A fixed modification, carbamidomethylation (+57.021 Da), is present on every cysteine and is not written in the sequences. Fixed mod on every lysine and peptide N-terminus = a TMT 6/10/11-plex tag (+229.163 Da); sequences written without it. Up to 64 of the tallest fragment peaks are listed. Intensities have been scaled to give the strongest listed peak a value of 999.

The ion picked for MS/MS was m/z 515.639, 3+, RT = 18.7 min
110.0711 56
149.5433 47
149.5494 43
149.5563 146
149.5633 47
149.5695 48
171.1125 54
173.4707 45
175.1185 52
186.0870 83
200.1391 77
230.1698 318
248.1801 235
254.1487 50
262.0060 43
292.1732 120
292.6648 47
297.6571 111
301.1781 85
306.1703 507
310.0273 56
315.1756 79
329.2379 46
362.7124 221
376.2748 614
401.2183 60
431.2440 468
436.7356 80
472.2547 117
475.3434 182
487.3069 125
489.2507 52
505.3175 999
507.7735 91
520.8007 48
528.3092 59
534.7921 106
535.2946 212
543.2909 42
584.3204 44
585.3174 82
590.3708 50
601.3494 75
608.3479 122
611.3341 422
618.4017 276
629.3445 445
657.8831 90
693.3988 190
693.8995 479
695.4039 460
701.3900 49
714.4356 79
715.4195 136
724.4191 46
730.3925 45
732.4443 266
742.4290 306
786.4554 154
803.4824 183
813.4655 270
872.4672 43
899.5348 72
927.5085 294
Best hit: SNPTLANIEK
Conf.: 99%
Molecular formula: C62[13C]8H119N15[15N]2O21 | Calculated mass: 1543.8976 Da | Explained intensity: 53% | Bonds covered: 7 of 9 | Source protein: Cytochrome c oxidase polypeptide V (CTHT_0001220, G0RZ05) | Taxon: Chaetomium thermophilum | Termini: one end was not made by the enzyme | Stretches of unproven order: S1-N2, P3-T4
Explained peaks:
y2 505.3175
y1 376.2748
b2 431.2440
b4 629.3445
b4-H2O 611.3341
tag ion 230.1698
b5 742.4290
b7 927.5085
y3 618.4017
b6 813.4655
y4 732.4443
y5 803.4824
y5-NH3 786.4554
y4-NH3 715.4195
y2-H2O 487.3069
int. AN 186.0870
y4-H2O 714.4356
a4 601.3494
y6-NH3 899.5348
b5-H2O 724.4191

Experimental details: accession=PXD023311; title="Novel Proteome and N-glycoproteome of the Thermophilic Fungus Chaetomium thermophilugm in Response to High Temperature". The sample derives from Thermochaetoides thermophila. Sample details: strain: CGMCC 3.17990; material: mycelium; medium: CCM medium; time: 3 days growth; temperature: 30, 50 and 55 °C mixed in one TMT set; fraction: 4. Protease: trypsin. MS2 spectra: HCD, acquired on Q Exactive Plus.